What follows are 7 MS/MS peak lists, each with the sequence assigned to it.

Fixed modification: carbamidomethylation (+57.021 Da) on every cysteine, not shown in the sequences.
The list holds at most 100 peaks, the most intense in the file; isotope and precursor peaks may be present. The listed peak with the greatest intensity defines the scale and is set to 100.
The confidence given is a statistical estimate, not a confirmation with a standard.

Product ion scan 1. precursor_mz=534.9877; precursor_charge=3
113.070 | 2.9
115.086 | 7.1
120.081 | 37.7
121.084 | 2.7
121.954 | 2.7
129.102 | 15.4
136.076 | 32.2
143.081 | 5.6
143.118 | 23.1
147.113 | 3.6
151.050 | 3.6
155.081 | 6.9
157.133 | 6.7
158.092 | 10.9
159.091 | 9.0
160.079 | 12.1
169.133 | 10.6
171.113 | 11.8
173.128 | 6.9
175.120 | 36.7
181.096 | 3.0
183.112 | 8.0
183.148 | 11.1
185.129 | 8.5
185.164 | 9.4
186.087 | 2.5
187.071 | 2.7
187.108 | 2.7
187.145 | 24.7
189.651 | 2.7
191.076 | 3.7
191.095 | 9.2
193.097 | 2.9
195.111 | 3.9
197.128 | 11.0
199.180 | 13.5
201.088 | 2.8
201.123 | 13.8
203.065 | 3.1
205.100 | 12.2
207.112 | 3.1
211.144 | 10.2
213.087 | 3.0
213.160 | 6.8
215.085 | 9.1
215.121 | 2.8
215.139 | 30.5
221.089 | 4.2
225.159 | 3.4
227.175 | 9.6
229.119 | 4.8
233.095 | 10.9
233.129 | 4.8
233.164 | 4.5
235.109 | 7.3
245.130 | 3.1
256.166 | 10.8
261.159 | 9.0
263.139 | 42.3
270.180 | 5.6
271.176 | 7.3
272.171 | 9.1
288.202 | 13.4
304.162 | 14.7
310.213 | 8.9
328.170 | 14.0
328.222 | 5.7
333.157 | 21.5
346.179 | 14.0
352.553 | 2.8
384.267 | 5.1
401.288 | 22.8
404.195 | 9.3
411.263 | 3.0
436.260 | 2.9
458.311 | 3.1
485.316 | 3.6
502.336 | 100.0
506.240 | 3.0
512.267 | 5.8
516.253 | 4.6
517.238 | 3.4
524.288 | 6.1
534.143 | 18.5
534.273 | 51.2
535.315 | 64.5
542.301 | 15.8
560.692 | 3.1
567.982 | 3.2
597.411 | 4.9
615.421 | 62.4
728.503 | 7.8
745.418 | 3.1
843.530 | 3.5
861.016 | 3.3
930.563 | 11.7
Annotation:
175.120 y1 +R
288.202 y2 +L
401.288 y3 +L
502.336 y4 +T
615.421 y5 +L
728.503 y6 +L
843.530 y7 +D
930.563 y8 +S
233.095 b2 +MT
346.179 b3 +L
158.092 y1-NH3
271.176 y2-NH3
597.411 y5-H2O
215.085 b2-H2O
328.170 b3-H2O
542.301 b5-H2O
205.100 a2
310.213 TLL-H2O internal
328.222 TLL internal
Sequences that fit:
1) MTLLTLSDLLTLLR	0.99
Formula: C72H131N17O21S | Monoisotopic mass: 1601.9426 Da | Error: -0.8 ppm | Protein match: Oxytetracycline polyketide synthase acyl carrier protein (SRIMR7_02405, A0ABY3YSS7)

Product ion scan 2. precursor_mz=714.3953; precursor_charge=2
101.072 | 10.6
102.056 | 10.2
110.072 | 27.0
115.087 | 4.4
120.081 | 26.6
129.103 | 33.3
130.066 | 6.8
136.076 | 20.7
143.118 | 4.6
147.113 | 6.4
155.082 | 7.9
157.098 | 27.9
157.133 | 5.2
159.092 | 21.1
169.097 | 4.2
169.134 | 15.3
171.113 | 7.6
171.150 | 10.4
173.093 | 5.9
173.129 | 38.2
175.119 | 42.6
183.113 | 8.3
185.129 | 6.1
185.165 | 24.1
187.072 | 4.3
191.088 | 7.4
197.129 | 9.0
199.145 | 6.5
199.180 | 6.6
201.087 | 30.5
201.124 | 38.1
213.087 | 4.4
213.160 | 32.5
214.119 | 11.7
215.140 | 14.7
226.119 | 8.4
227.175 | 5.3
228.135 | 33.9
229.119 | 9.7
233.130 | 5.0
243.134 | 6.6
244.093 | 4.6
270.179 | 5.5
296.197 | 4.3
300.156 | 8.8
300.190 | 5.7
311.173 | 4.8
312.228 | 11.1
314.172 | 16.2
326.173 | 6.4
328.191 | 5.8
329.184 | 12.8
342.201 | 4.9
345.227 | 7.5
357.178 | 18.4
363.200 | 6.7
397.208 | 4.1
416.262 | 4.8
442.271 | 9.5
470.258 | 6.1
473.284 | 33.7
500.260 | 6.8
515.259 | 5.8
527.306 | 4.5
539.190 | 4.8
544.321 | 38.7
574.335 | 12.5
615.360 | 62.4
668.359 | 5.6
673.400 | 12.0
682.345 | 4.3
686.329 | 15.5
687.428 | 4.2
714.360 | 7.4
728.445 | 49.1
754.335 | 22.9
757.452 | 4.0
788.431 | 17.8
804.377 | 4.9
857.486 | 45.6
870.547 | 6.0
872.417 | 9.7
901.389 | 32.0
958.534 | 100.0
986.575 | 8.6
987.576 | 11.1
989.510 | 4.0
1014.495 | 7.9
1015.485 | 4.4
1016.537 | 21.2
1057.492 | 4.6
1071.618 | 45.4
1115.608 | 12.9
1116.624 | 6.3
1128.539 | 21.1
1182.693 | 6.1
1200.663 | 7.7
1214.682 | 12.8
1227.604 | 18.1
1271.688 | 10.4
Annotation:
175.119 y1 +R
345.227 y3 +GL
416.262 y4 +A
473.284 y5 +G
544.321 y6 +A
615.360 y7 +A
728.445 y8 +L
857.486 y9 +E
958.534 y10 +T
1071.618 y11 +L
1200.663 y12 +E
1271.688 y13 +A
157.098 b2 +GV
228.135 b3 +A
357.178 b4 +E
470.258 b5 +L
527.306 y11-H2O^2
682.345 b7-H2O
129.103 a2
329.184 a4
442.271 a5
300.156 VAE internal
314.172 AEL internal
102.056 Imm-E
Sequences that fit:
1) GVAELTELAAGAGLR	0.99
Formula: C61H106N18O21 | Monoisotopic mass: 1426.7780 Da | Error: -1.4 ppm | Protein match: Carminomycin 4-O-methyltransferase (dnrK, A0ABY3ZBH5)

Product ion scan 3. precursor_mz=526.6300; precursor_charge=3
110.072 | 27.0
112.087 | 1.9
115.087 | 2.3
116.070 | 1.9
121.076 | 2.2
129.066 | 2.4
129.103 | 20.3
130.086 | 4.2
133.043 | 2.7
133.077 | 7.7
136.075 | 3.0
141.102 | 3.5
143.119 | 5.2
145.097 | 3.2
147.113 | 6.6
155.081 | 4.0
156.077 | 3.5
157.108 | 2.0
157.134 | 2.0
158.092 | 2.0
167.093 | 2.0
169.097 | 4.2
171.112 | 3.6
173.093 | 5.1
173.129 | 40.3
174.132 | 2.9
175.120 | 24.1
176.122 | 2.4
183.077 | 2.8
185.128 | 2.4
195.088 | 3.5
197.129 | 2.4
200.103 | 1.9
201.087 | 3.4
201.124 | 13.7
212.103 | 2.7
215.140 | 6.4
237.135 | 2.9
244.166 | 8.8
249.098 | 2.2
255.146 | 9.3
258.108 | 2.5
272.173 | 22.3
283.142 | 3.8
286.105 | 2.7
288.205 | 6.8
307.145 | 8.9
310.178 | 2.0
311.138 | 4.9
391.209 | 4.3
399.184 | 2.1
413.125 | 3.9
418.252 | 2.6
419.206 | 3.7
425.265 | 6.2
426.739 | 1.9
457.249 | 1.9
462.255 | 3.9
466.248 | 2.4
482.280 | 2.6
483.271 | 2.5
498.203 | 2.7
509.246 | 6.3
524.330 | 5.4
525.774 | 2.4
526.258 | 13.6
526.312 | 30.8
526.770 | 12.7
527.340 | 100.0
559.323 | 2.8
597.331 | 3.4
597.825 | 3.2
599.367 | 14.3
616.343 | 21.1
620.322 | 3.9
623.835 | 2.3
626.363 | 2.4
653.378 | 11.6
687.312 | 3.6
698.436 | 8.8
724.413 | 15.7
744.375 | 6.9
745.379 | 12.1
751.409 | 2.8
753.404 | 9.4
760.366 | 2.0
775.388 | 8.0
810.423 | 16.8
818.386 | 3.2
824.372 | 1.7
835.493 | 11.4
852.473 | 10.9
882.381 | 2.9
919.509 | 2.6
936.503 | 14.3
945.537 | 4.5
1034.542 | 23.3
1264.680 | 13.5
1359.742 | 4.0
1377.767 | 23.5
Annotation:
175.120 y1 +R
272.173 y2 +P
599.367 y6
698.436 y7 +V
835.493 y8 +H
418.252 y8^2
482.280 y9^2 +Q
597.331 y11^2 +TE
1264.680 y12 +A
1377.767 y13 +L
201.124 b2 +TV
157.108 y1-H2O
158.092 y1-NH3
255.146 y2-NH3
623.835 y12-H2O^2
173.129 a2
200.103 GAA internal
110.072 Imm-H
112.087 Imm-R-NH3
174.132 a2+i
176.122 y1+i
Sequences that fit:
1) TVLATEQHVGAAKPR	0.99
Formula: C68H116N22O21 | Monoisotopic mass: 1576.8685 Da | Error: -0.2 ppm | Protein match: L-arabinolactonase (araB2, A0ABY3ZB73)

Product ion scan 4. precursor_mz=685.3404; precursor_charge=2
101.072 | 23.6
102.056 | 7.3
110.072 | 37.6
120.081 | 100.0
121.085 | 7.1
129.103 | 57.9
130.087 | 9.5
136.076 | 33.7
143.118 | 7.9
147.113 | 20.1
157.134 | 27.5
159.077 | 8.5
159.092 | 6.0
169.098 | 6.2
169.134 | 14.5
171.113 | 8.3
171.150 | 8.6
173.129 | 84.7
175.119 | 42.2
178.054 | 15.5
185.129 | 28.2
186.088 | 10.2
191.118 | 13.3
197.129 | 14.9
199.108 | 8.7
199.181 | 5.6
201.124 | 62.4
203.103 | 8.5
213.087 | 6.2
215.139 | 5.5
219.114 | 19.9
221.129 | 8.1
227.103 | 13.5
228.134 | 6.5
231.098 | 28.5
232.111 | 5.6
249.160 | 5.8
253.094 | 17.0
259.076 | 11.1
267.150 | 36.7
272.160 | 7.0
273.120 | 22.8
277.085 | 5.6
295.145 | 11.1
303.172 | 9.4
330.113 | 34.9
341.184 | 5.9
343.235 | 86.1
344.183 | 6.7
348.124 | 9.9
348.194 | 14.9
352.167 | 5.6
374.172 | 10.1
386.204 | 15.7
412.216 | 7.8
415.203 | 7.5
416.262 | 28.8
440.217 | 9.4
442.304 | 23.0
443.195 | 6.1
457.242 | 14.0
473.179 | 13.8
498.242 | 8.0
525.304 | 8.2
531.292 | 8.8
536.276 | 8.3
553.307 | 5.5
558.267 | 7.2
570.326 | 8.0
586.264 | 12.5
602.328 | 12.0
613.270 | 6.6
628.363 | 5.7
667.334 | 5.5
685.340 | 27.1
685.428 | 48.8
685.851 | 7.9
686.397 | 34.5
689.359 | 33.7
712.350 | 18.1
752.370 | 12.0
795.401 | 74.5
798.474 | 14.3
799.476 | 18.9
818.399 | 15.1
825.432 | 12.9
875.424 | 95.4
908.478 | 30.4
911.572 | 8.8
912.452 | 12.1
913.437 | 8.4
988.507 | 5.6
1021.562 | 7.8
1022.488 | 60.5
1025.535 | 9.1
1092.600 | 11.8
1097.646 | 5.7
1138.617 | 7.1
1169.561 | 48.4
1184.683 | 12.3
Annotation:
175.119 y1 +R
416.262 y4 +AAV
531.292 y5 +D
602.328 y6 +A
689.359 y7 +S
818.399 y8 +E
875.424 y9 +G
1022.488 y10 +F
1169.561 y11 +F
201.124 b2 +TV
348.194 b3 +F
173.129 a2
685.340 p^2
352.167 FFG internal
102.056 Imm-E
120.081 Imm-F
121.085 Imm-F+i
Sequences that fit:
1) TVFFGESADAAVR	0.99
Formula: C61H92N16O20 | Monoisotopic mass: 1368.6674 Da | Error: -0.8 ppm | Protein match: UDP-N-acetylmuramoyl-tripeptide--D-alanyl-D-alanine ligase (murF1, A0ABY3Z9R9)

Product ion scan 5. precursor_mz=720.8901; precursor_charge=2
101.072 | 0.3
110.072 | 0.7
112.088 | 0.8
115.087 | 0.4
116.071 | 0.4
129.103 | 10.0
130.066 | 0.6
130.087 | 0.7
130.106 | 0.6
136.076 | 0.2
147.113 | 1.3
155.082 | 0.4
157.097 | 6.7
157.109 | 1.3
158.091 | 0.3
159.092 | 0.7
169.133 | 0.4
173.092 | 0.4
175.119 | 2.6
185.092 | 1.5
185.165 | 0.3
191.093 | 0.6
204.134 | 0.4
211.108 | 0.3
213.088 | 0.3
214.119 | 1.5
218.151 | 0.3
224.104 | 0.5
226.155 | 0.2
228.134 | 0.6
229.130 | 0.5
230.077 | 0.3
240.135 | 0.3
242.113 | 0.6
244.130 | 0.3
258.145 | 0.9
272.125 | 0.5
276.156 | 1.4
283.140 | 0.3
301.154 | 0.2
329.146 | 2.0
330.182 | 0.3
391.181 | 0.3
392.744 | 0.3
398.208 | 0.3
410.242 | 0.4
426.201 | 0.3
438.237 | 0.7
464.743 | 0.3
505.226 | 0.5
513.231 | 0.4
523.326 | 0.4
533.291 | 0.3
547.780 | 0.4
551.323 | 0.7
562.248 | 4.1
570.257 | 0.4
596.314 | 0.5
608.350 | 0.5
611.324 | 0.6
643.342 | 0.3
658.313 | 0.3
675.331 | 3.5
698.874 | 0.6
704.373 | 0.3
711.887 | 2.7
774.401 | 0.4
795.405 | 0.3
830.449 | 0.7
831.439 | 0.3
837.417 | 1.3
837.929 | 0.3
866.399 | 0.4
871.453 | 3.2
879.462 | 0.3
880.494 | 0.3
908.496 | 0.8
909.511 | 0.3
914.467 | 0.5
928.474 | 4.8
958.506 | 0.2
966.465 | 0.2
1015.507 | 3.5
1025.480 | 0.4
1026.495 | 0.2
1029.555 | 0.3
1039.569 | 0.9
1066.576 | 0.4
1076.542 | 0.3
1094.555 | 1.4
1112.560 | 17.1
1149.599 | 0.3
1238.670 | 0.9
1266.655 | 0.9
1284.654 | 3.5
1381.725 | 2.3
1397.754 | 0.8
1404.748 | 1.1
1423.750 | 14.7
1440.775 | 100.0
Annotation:
175.119 y1 +R
533.291 y4 +WTA
830.449 y7 +PSL
958.506 y8 +Q
1029.555 y9 +A
1284.654 y12 +PSA
611.324 b6
795.405 b8 +PS
398.208 b8^2
908.496 b9 +L
1094.555 b10 +W
1266.655 b12 +TA
157.109 y1-H2O
158.091 y1-NH3
229.130 y2-NH3
330.182 y3-NH3
880.494 a9
1066.576 a10
1238.670 a12
711.887 p-H2O^2
1440.775 p
101.072 Imm-Q
112.088 Imm-R-NH3
159.092 Imm-W
Sequences that fit:
1) RPSAAQPSLWTAR	0.90
Formula: C63H101N21O18 | Monoisotopic mass: 1439.7633 Da | Error: +1.6 ppm | Protein match: SPFH domain / Band 7 family protein (SRIMR7_26010, A0ABY3Z5P4)

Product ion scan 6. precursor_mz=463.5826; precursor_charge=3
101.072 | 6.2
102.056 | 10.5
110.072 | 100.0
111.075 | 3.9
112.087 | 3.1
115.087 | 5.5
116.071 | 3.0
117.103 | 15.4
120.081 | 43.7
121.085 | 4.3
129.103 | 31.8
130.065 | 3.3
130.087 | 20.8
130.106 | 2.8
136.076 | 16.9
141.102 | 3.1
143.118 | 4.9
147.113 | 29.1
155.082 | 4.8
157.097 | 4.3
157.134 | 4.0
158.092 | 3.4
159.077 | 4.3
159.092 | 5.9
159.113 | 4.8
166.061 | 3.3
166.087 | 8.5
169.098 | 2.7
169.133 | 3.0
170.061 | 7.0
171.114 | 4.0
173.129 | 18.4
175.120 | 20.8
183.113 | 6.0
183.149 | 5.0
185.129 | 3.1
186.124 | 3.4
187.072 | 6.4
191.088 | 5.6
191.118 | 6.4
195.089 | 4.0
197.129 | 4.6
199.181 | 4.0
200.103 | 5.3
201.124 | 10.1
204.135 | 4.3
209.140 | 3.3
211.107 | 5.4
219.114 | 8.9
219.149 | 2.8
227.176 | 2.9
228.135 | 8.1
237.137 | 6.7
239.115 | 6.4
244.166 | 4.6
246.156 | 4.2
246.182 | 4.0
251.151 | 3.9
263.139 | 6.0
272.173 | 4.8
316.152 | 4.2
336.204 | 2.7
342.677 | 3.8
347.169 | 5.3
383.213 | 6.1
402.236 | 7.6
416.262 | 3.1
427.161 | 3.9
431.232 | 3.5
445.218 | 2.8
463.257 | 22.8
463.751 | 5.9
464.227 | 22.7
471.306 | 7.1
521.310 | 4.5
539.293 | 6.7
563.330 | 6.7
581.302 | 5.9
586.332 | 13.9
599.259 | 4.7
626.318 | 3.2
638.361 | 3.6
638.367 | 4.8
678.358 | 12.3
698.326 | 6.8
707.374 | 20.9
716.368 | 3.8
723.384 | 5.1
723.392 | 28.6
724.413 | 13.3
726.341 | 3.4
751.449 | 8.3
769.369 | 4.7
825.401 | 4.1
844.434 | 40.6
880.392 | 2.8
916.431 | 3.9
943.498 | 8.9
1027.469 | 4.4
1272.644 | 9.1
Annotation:
147.113 y1 +K
246.182 y2 +V
197.129 y3^2 +F
521.310 y5 +AG
707.374 y7 +GE
844.434 y8 +H
943.498 y9 +V
581.302 y11^2 +AF
228.135 b2 +VQ
129.103 y1-H2O
130.087 y1-NH3
1272.644 y12-NH3
211.107 b2-NH3
347.169 QAF internal
101.072 Imm-Q
102.056 Imm-E
110.072 Imm-H
120.081 Imm-F
111.075 Imm-H+i
121.085 Imm-F+i
130.106 y1-H2O+i
Sequences that fit:
1) VQAFVHGEAGFVK	0.99
Formula: C65H97N17O17 | Monoisotopic mass: 1387.7248 Da | Error: +0.8 ppm | Protein match: Vibriobactin utilization protein ViuB (viuB3, A0ABY3Z9S7)

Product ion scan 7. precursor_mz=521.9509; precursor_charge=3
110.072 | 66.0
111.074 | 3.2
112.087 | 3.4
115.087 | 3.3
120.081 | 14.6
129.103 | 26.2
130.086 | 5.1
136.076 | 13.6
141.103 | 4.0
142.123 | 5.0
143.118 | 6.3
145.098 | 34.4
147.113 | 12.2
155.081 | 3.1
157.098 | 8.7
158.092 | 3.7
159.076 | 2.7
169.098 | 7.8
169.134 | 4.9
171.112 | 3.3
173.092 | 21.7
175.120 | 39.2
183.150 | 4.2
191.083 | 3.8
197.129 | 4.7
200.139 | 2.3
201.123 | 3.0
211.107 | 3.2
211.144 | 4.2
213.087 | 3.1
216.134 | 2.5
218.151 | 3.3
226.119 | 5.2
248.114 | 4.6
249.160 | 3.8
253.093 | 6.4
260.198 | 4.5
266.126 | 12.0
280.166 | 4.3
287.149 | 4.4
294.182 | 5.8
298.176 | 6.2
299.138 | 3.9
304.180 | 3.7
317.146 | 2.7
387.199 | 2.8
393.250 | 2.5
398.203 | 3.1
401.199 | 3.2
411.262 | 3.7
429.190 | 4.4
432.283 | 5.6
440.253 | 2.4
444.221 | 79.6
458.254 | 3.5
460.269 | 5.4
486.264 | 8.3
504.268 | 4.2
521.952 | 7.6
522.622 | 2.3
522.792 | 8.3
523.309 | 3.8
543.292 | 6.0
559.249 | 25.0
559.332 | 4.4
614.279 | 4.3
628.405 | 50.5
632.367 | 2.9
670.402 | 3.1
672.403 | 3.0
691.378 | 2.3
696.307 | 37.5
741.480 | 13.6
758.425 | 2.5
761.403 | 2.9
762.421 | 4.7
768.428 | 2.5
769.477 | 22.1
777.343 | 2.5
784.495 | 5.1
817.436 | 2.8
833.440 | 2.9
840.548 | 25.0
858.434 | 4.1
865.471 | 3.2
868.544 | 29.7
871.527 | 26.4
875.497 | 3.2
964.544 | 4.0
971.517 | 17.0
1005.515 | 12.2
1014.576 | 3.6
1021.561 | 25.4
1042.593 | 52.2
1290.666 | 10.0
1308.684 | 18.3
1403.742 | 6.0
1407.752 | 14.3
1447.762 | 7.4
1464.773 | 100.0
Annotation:
175.120 y1 +R
387.199 y3 +PD
444.221 y4 +G
559.249 y5 +D
696.307 y6 +H
1005.515 y9 +PLV
1308.684 y11 +FR
1407.752 y12 +V
1464.773 y13 +G
157.098 b2 +VG
559.332 b5 +VFR
769.477 b7 +PL
868.544 b8 +V
158.092 y1-NH3
1290.666 y11-H2O
129.103 a2
741.480 a7
840.548 a8
521.952 p^3
155.081 GP internal
183.150 PL-CO internal
211.144 PL internal
213.087 PD internal
253.093 HD internal
304.180 FR internal
460.269 GVFR internal
110.072 Imm-H
112.087 Imm-R-NH3
120.081 Imm-F
111.074 Imm-H+i
Sequences that fit:
1) VGVFRPLVHDGPDR	0.99
Formula: C70H110N22O19 | Monoisotopic mass: 1562.8318 Da | Error: -0.6 ppm | Protein match: Phosphate acetyltransferase (pta, A0ABY3YY03)

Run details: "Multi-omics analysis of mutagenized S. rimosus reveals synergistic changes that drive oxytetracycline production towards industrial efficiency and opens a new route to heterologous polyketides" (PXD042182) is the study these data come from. Organism(s): Streptomyces rimosus subsp. rimosus. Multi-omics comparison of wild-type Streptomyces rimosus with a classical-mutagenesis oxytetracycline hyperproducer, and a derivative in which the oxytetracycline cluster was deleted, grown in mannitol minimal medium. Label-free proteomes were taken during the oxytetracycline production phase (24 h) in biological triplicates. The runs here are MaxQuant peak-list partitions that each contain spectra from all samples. Digestion protease: trypsin. For these measurements the instrument was Q Exactive HF. Fragment m/z values are singly charged equivalents where a charge could be assigned, and as recorded otherwise.